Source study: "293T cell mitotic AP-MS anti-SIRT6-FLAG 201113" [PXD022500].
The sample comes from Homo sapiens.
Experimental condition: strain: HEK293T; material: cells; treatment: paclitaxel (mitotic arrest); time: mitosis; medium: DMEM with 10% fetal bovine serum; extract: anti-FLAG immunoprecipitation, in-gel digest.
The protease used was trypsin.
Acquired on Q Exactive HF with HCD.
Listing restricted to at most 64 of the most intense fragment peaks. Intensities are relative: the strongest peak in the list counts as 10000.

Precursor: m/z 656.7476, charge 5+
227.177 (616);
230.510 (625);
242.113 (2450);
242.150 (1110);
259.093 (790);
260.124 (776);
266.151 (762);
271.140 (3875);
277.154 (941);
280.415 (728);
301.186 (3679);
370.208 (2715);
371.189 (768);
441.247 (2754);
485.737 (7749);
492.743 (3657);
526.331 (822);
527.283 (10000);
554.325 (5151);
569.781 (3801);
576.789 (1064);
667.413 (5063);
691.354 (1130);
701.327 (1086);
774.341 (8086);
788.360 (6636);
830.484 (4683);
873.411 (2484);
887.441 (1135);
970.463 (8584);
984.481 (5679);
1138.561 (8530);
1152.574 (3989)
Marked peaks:
227.177: int LL
242.113: int STA-H2O
242.150: int LQ
259.093: int EE
260.124: int STA
266.151: int PAP
271.140: b3
277.154: int LY
301.186: y3
370.208: b4
441.247: b5
492.743: y9++
526.331: a6
527.283: y5
554.325: b6
576.789: y11++
667.413: b7
701.327: y6
788.360: y7
830.484: b8
984.481: y9
1152.574: y11
Peptide candidates:
- AAQVALLYLQELAEELSTALPAPVSC[Propionamide]PEGPK (40%)
- anything else (60%)